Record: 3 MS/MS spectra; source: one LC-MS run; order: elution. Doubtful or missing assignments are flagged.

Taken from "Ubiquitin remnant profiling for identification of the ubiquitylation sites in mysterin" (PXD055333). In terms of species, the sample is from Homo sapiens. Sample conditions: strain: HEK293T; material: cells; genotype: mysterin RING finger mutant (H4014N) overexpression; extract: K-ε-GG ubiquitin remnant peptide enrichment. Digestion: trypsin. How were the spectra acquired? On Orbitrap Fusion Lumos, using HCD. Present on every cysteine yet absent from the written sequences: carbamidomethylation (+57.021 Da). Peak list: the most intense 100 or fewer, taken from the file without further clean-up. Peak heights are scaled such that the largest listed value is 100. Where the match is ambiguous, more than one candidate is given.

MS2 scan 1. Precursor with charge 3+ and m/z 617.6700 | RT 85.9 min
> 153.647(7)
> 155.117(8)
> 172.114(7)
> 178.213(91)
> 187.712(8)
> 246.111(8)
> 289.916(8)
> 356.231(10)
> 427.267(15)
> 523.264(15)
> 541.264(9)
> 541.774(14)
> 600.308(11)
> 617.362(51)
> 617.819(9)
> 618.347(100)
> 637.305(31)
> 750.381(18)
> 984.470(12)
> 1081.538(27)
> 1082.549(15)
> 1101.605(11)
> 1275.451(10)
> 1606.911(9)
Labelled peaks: 523.264 y4, 637.305 y5, 750.381 y6, 984.470 y8, 1081.538 y9, 541.264 y9^2, 1101.605 b9, 427.267 LK[GG]A internal, 1082.549 y9+i
Peptide: VMLK[GG]AIPSFLNSFNR
Confidence: 90%
Mods: a diglycine remnant of ubiquitin on K4
Chemical formula: C84H135N23O22S
Bond coverage: 5 of 14
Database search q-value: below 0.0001

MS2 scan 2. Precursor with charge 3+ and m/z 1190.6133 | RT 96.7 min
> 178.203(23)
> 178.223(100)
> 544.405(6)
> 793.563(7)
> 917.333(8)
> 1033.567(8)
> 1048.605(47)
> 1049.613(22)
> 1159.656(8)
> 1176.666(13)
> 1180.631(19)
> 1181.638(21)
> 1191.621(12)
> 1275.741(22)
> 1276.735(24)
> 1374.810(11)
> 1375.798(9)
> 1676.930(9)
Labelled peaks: 1048.605 y9, 1176.666 y10, 1275.741 y11, 1374.810 y12, 1033.567 b8, 1180.631 b9, 1159.656 y10-NH3, 1049.613 y9+i, 1181.638 b9+i, 1276.735 y11+i
Peptide: K[GG]LVQTYSVFPNQDEMSDVVVQPYNSLLTLK
Confidence: 60%

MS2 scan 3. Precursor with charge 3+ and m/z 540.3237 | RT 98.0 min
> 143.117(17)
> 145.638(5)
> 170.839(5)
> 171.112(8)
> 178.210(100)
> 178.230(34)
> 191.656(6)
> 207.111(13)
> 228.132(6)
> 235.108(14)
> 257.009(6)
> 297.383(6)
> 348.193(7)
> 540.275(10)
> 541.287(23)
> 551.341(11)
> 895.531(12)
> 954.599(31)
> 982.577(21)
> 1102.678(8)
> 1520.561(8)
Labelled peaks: 954.599 y7, 551.341 y8^2, 171.112 b2, 143.117 a2, 348.193 LSF internal
Peptide: GLSFLFPLLK[GG]LEK
Confidence: 55%
Other contenders: GLSFLFPLLKLEK[GG], 35%